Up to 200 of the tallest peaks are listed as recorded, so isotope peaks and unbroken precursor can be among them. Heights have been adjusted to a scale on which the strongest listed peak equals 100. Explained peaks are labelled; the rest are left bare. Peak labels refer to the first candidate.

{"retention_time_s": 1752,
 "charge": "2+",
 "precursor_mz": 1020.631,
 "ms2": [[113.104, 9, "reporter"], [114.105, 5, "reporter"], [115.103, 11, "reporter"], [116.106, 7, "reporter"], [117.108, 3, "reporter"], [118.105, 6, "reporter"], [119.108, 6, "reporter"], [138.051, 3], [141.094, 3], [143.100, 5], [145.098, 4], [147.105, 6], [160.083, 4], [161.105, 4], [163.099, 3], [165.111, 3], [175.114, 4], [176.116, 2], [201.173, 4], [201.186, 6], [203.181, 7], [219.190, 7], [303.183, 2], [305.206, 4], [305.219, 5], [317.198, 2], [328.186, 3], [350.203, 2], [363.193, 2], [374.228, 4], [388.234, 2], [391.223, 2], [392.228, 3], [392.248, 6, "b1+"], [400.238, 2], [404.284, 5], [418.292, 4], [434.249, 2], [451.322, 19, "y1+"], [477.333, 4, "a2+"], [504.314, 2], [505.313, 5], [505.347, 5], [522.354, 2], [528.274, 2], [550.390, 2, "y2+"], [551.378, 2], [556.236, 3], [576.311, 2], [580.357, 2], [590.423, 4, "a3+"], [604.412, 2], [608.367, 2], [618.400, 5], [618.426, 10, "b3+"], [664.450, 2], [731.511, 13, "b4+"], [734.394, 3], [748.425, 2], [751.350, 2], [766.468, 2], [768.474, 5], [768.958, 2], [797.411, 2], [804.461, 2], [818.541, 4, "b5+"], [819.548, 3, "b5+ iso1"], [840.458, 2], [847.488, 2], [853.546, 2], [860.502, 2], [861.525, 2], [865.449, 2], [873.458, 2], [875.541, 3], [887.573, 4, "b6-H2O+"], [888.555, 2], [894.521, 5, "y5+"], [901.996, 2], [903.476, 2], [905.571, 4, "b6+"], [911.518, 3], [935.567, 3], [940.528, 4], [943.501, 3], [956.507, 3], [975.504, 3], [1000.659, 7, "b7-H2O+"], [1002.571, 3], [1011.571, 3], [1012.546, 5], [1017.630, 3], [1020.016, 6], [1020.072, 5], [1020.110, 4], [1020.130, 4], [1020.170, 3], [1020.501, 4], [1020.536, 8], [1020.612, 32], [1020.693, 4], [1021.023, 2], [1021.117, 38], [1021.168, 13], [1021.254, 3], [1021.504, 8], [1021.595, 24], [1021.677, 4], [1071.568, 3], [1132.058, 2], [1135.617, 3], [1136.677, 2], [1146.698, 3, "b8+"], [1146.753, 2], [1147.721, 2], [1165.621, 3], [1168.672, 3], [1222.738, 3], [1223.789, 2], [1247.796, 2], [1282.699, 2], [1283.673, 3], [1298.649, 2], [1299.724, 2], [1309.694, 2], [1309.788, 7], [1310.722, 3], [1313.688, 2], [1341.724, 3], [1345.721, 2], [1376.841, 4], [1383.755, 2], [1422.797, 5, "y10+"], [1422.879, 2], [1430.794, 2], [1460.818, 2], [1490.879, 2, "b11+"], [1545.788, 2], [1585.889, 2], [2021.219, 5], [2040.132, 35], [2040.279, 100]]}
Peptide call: [iTRAQ8plex]-SLLLSSIQTENVK[iTRAQ8plex]
Confidence: 0.90
Molecular formula: C76[13C]14H158N22[15N]2O28 | Calculated monoisotopic mass: 2039.2088 Da | Share of listed intensity explained: 19% | Bond coverage: 8 of 12 | Neutral mass: 2039.247 Da

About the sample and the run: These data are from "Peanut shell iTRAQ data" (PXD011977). The origin of the sample is Arachis hypogaea. Recorded for this sample: run type: fraction series; material: shell; extract: high-pH reversed-phase peptide fraction; itraq channels: mixed treatment conditions. Protease: trypsin. The mass spectrometer used for acquisition was TripleTOF 5600.